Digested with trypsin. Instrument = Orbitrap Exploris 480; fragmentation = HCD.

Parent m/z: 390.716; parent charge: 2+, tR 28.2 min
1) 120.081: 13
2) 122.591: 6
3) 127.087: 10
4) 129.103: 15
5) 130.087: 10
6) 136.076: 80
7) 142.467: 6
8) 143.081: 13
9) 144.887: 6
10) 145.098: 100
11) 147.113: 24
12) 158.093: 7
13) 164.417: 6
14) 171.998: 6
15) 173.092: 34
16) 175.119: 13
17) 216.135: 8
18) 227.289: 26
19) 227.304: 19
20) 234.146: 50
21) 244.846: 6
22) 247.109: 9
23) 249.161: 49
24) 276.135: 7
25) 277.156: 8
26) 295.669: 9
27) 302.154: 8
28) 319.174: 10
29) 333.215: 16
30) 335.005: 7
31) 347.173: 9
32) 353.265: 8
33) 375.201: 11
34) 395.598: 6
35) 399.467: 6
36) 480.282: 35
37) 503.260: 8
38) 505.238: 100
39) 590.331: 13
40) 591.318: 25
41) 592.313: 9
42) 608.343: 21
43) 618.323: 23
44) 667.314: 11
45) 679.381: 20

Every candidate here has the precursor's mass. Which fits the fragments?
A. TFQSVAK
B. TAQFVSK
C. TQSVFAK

TAQFVSK (B).

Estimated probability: 0.99
Peak identities: immonium F (120.081); y1-H2O (129.103); y1-NH3 (130.087); a2 (145.098); y1 (147.113); b2 (173.092); y2-H2O (216.135); y2 (234.146); internal QF (276.135); y5-H2O^2 (295.669); y3 (333.215); internal AQF (347.173); internal QFV (375.201); y4 (480.282); y5-H2O (590.331); y5-NH3 (591.318); y5 (608.343); y6 (679.381)